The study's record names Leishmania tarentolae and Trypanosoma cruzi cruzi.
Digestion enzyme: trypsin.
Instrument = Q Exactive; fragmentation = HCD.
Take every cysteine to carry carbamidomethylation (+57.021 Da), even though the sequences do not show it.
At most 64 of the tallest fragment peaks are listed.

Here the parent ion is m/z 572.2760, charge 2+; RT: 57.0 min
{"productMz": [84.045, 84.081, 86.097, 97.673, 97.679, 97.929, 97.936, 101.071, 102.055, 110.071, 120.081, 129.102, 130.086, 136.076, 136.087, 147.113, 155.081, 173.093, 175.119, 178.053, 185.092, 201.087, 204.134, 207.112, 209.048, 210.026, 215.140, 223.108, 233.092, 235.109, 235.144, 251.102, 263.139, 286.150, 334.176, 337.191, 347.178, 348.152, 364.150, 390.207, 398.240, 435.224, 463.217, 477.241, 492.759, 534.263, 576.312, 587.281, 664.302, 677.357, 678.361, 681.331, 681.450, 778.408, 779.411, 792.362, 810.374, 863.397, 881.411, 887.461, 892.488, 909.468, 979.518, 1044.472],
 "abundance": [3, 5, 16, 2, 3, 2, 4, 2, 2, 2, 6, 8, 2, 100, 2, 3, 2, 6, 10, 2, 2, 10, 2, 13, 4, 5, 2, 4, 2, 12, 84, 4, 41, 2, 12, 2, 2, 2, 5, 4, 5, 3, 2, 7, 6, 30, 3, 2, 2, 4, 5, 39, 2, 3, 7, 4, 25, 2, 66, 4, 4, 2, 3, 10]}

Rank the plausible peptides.
1) VYAEFGSSQR, 0.99

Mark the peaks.
175.119 y1 +R, 390.207 y3 +SQ, 477.241 y4 +S, 534.263 y5 +G, 681.331 y6 +F, 810.374 y7 +E, 881.411 y8 +A, 1044.472 y9 +Y, 263.139 b2 +VY, 334.176 b3 +A, 463.217 b4 +E, 286.150 y2-NH3, 664.302 y6-NH3, 792.362 y7-H2O, 863.397 y8-H2O, 235.144 a2, 435.224 a4, 173.093 internal AE-CO, 201.087 internal AE, 207.112 internal YA-CO, 235.109 internal YA, 364.150 internal YAE, 84.045 immonium E-H2O, 101.071 immonium Q, 102.055 immonium E, 120.081 immonium F, 136.076 immonium Y

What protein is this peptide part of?
Uncharacterized protein (LtaPh_1912651, A0A640KEC3, Leishmania tarentolae), residues 255 to 264.

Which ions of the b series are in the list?
b2, b3 and b4.

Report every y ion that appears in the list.
y1, y3, y4, y5, y6, y7, y8 and y9.